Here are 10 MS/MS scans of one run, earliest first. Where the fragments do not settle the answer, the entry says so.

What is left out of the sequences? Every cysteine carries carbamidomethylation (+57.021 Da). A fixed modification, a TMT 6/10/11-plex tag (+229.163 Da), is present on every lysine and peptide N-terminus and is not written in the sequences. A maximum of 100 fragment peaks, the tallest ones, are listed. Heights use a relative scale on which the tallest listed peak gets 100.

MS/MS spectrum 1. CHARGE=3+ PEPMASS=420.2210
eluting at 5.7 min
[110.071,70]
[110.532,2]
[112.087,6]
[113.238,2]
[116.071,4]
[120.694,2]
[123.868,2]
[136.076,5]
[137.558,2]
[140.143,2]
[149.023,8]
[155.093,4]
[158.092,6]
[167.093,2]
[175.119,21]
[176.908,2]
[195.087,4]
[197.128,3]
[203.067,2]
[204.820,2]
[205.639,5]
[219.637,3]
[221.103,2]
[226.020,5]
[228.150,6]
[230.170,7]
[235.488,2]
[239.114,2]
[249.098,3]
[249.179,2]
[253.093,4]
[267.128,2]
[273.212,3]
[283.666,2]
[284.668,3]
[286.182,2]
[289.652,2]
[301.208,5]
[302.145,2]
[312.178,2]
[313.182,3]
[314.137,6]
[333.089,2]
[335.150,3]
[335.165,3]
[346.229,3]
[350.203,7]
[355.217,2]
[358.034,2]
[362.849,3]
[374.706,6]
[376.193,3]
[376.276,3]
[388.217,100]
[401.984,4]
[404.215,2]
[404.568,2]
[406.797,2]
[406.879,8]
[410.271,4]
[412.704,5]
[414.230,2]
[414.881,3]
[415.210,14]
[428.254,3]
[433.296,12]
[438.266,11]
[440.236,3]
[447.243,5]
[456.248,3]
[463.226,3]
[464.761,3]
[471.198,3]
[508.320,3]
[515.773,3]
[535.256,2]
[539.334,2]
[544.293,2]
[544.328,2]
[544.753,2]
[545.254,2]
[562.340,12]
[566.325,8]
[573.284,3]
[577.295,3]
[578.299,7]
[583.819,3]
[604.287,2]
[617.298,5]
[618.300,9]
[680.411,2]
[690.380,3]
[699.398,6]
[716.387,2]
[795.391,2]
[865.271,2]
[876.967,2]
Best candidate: no peptide assigned

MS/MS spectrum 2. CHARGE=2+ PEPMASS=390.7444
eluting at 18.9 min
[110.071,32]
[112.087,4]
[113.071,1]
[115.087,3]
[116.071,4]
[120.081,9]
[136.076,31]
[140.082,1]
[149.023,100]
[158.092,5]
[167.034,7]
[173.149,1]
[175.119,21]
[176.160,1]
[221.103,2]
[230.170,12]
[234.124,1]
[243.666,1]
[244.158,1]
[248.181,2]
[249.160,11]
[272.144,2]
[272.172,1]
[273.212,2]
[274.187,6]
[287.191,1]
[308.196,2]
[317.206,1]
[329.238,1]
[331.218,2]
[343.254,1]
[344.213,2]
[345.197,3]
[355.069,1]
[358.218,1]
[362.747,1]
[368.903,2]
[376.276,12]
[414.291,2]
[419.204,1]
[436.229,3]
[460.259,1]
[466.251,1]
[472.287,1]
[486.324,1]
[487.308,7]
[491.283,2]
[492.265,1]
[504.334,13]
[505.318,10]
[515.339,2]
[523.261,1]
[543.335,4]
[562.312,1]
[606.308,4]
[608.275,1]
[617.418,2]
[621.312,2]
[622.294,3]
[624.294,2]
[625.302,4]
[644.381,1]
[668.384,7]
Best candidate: no reliable match

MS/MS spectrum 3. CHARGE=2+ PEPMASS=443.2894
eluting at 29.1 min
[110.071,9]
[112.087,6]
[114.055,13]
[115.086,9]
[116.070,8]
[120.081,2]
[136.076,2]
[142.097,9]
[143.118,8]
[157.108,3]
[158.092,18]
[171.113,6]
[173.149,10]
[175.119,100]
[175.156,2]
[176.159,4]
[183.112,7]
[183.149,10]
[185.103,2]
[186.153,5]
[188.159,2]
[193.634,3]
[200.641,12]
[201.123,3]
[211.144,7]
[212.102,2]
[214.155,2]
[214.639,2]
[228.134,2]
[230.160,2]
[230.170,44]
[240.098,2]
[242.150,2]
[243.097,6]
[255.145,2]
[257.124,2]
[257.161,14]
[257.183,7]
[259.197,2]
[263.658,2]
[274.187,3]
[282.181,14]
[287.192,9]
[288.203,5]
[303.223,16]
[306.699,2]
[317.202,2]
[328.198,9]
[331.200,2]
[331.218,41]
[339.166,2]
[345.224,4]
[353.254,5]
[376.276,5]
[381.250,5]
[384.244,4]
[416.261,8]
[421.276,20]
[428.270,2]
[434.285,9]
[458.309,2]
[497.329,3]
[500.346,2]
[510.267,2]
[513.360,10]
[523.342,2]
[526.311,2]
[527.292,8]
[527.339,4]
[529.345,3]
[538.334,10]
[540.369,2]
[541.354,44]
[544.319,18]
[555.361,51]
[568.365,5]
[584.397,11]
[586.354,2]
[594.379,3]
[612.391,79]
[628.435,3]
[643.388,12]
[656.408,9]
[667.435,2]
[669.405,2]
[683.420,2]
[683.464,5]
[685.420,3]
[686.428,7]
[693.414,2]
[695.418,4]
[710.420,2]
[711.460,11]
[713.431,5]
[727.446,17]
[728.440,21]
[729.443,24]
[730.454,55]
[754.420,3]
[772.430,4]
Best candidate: unassigned

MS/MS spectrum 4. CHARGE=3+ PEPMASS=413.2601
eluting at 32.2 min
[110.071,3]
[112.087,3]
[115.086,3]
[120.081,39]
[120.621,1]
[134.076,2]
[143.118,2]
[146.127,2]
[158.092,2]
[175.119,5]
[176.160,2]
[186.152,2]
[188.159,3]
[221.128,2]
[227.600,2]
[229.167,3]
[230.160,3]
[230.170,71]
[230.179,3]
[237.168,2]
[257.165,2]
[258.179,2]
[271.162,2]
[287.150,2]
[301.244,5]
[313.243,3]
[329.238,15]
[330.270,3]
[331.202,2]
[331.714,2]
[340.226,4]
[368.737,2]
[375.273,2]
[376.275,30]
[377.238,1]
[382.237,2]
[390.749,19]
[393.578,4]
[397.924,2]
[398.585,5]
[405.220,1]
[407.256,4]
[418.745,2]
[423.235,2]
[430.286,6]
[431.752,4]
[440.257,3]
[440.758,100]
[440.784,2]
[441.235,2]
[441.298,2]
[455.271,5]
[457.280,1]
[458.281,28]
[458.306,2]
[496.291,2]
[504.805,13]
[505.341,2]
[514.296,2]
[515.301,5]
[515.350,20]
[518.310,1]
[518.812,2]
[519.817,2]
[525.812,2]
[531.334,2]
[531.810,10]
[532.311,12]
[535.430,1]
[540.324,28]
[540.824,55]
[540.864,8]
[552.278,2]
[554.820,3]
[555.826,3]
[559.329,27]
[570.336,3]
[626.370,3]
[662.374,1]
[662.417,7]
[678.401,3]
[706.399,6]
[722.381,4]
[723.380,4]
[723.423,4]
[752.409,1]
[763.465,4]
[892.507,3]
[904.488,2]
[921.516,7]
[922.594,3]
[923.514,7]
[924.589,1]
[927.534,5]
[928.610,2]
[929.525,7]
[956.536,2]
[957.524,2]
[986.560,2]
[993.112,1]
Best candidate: none found

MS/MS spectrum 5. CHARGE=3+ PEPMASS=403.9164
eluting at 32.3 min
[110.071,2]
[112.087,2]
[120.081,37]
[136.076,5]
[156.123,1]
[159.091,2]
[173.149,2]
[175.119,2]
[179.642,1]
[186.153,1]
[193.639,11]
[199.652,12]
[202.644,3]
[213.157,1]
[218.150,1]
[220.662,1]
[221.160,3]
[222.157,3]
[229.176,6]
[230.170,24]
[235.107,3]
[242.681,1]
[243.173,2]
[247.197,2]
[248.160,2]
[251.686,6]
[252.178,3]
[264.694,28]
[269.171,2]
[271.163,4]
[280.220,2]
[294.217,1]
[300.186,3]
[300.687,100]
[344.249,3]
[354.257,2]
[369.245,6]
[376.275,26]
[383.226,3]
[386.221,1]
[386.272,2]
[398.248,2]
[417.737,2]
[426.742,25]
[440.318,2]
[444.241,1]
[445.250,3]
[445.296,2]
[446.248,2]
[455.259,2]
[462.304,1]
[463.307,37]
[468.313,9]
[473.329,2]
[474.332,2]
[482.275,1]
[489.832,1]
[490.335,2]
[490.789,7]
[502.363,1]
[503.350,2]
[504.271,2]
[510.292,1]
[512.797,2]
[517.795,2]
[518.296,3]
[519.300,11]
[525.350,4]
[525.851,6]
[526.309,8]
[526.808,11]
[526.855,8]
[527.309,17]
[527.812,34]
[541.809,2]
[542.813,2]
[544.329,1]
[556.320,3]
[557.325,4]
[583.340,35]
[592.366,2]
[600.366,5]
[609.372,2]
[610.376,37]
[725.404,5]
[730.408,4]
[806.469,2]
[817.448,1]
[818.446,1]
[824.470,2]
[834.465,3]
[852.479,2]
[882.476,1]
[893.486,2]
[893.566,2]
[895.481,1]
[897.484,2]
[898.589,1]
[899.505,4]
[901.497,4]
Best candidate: not identified

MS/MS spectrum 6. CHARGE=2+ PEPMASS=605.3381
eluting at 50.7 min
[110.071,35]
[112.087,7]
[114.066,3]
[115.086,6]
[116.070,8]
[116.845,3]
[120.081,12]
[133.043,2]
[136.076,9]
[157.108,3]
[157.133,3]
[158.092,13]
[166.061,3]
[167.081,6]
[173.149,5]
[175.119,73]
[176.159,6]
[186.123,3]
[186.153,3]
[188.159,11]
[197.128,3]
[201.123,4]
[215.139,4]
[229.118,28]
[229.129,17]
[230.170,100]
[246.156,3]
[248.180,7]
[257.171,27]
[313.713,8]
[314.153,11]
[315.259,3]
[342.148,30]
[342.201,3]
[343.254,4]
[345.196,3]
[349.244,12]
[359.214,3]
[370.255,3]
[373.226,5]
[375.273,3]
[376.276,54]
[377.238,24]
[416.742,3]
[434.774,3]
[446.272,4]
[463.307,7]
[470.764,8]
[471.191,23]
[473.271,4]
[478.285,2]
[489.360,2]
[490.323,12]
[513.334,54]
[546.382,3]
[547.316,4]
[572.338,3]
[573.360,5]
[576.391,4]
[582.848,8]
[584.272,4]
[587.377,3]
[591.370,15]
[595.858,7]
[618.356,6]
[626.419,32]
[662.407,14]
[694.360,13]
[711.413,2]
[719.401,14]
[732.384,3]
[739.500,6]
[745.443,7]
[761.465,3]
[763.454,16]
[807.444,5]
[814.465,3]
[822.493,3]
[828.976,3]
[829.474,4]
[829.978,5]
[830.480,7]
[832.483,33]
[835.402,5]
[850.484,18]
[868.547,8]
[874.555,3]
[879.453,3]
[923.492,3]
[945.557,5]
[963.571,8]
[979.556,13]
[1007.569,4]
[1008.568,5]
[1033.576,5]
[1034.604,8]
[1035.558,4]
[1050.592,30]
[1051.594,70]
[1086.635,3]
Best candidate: TFSEILDR
ID confidence: more likely than not
Matched peaks:
175.119  y1
732.384  y6
879.453  y7
478.285  b2
694.360  b4
807.444  b5
1035.558  b7
157.108  y1-H2O
158.092  y1-NH3
112.087  Imm-R-NH3
120.081  Imm-F
230.170  whole tag
Probably co-isolated: FLTATSLAR (2+), giving y2 246.156, y4 446.272, b2 490.323, y5 547.316, b3 591.370, y6 618.356, b4 662.407, y7 719.401, b5 763.454, y8 832.483, b6 850.484, b7 963.571, b8 1034.604

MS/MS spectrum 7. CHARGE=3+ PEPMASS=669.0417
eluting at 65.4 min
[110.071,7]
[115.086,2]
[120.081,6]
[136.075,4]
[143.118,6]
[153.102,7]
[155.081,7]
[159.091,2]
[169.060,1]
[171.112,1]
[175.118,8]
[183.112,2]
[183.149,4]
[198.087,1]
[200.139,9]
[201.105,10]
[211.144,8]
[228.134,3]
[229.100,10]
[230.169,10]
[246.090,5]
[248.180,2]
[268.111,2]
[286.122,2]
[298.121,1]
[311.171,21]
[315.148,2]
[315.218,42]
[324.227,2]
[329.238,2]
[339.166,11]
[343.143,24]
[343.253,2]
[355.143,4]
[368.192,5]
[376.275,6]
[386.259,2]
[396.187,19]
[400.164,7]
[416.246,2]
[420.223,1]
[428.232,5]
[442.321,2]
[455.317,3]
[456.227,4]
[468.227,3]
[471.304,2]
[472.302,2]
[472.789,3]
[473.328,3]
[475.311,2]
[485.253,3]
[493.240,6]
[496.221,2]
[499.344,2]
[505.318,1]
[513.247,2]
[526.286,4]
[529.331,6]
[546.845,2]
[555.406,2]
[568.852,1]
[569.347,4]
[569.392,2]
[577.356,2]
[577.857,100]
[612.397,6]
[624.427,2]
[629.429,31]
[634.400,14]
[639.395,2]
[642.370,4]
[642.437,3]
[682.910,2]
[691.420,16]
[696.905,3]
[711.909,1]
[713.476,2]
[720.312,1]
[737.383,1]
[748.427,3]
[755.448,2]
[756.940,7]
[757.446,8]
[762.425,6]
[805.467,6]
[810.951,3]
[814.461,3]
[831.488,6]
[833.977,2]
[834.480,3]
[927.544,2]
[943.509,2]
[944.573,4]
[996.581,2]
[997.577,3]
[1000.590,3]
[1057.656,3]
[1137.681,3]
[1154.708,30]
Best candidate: unassigned

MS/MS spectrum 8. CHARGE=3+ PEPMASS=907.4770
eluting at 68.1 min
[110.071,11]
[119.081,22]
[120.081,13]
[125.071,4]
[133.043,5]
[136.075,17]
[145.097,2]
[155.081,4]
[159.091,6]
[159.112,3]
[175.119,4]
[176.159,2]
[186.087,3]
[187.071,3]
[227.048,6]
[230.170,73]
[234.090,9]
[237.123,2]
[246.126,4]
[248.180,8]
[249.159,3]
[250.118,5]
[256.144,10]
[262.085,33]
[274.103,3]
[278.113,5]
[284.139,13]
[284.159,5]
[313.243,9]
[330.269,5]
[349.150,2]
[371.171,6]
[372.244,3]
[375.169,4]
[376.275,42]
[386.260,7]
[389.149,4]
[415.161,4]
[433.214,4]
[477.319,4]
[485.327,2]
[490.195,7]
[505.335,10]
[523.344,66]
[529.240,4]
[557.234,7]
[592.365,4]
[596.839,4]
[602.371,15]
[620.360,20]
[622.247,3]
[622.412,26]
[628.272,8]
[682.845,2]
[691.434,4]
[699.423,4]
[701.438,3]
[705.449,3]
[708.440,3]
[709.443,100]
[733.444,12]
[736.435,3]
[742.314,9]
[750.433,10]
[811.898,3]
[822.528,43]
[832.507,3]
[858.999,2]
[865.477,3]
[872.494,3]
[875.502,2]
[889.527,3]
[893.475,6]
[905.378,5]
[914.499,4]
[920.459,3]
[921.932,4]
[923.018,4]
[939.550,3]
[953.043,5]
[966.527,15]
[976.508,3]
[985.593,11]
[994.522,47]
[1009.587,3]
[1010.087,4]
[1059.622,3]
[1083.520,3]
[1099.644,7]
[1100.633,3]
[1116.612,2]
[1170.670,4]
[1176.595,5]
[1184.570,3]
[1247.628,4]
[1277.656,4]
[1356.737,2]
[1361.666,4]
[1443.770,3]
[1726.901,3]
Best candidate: no peptide assigned

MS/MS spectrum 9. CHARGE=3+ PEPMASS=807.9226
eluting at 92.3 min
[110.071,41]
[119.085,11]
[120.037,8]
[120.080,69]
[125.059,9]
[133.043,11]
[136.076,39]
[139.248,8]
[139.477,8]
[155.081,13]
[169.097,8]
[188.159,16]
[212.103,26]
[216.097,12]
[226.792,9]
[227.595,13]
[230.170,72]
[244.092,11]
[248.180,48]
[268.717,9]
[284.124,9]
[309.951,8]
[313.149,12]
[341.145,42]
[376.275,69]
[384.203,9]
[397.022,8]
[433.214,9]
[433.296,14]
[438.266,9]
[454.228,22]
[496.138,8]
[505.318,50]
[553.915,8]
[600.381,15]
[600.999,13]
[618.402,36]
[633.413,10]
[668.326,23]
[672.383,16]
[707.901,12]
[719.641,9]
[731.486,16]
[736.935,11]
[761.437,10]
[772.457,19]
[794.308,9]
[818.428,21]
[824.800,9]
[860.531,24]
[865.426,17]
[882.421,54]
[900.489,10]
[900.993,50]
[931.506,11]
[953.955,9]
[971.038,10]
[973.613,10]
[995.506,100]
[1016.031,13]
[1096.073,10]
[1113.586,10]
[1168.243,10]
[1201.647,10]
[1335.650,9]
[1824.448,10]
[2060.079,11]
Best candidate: unknown

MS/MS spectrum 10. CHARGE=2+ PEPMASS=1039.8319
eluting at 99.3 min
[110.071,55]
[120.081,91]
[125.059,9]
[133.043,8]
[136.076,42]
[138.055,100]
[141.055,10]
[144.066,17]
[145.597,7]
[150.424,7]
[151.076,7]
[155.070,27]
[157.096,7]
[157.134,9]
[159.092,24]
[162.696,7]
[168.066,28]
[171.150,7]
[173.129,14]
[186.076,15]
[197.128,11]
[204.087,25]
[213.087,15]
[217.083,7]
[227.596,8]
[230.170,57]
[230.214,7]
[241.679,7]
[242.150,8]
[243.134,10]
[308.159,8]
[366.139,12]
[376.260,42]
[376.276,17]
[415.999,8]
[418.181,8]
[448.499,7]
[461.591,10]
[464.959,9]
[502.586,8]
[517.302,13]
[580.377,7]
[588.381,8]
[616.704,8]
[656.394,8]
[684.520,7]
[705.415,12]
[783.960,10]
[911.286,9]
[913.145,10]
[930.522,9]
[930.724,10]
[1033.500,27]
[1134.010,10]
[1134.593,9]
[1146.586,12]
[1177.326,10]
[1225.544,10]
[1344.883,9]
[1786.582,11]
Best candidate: unidentified

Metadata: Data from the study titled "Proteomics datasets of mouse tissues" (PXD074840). organism=Mus musculus. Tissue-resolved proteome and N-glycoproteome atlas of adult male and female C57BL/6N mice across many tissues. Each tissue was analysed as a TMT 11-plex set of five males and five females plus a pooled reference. Recorded for this sample: strain: C57BL/6N; sex: male and female mixed in TMT set. Proteins were cut into peptides with trypsin. The mass spectrometer used was Orbitrap Exploris 240, with HCD as the fragmentation method.